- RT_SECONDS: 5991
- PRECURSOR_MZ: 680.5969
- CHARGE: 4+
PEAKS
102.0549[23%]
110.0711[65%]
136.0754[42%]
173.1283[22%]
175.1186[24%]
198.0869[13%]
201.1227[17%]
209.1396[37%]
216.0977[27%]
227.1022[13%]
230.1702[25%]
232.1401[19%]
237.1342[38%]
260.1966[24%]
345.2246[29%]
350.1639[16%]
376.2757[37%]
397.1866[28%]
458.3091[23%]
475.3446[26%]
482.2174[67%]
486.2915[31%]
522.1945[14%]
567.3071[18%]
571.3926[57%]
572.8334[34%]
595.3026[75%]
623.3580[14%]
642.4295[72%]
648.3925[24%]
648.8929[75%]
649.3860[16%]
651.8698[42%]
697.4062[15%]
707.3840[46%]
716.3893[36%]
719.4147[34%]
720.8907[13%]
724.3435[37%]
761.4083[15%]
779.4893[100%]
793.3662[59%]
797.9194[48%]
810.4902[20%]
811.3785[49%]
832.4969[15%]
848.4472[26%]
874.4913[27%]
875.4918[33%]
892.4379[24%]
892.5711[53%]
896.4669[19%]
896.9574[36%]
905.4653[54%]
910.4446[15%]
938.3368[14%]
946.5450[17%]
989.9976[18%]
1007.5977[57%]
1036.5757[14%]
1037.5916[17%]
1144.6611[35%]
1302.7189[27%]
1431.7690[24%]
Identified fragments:
y1 +R 175.1186
y2 +G 232.1401
y3 +L 345.2246
y4 +I 458.3091
y5 +L 571.3926
y6 +A 642.4295
y7 +H 779.4893
y8 +I 892.5711
y9 +D 1007.5977
y10 +H 1144.6611
y10²⁺ 572.8334
y11²⁺ +T 623.3580
y12 +G 1302.7189
y12²⁺ 651.8698
y13 +E 1431.7690
y13²⁺ 716.3893
y14²⁺ +Y 797.9194
y15²⁺ +T 848.4472
y16²⁺ +N 905.4653
b2 +HV 237.1342
b4 +MN 482.2174
b5 +L 595.3026
b6 +E 724.3435
b7 +S 811.3785
b8 +V 910.4446
y13-H2O²⁺ 707.3840
y16-H2O²⁺ 896.4669
y16-NH3²⁺ 896.9574
y18-NH3²⁺ 989.9976
b3-H2O 350.1639
b7-H2O 793.3662
b7-H2O²⁺ 397.1866
b8-H2O 892.4379
a2 209.1396
a5 567.3071
internal NT-H2O 198.0869
internal NT 216.0977
imm E 102.0549
imm H 110.0711
imm Y 136.0754
Best match: HVMNLESVNTYEGTHDIHALILGR (0.99)
Modified residues: none
Monoisotopic mass: 2718.3548 Da
Mass error: +1.4 ppm
Matched intensity: 73%
Backbone bonds with an ion: 21 of 23
Source protein: Glutaryl-CoA dehydrogenase, mitochondrial (GCDH, A0ABI8ART4)
Protein positions: 403-426
Neutral mass: 2718.358 Da
Order not fixed by the main ion series: H1-V2, M3-N4

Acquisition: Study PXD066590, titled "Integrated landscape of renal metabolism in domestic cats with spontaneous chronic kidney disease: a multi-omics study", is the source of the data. Organism of origin: Felis catus. Protease used: trypsin. Instrument for these spectra: Orbitrap Fusion Lumos.